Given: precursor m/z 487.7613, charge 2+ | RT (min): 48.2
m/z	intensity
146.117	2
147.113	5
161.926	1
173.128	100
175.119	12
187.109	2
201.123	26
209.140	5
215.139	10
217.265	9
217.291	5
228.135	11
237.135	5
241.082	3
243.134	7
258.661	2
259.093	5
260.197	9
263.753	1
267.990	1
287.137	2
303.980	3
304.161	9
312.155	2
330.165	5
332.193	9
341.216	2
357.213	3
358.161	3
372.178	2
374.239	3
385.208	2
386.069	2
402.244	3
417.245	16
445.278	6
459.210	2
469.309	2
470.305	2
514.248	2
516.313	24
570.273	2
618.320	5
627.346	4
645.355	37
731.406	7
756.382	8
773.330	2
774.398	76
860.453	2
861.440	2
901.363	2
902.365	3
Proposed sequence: SLEEVIER
Estimated probability: 0.99
Modified residues: none; Elemental formula: C41H71N11O16; Monoisotopic mass: 973.5080 Da; Precursor mass error: +0.0 ppm; Matched intensity: 75%; Backbone bonds with an ion: 6 of 7
Marked peaks: y1+ (175.119), y2+ (304.161), y3+ (417.245), y4+ (516.313), y4++ (258.661), y5+ (645.355), y6+ (774.398), b2+ (201.123), b3+ (330.165), b4+ (459.210), y2-NH3+ (287.137), y5-H2O+ (627.346), y6-H2O+ (756.382), b3-H2O+ (312.155), a2+ (173.128), int(LE-CO) (215.139), int(EE-H2O) (241.082), int(LE) (243.134), int(EE) (259.093), int(EEV) (358.161), int(LEE) (372.178)

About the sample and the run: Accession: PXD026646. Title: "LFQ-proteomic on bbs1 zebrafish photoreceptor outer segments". Organism of origin: Danio rerio. The sample: material: photoreceptor outer segments (retina); genotype: bbs1 knockout; time: adult, 5 months; extract: sucrose gradient enriched outer segments. Digestion of the proteins employed trypsin. How were the spectra acquired? On Q Exactive HF, using HCD.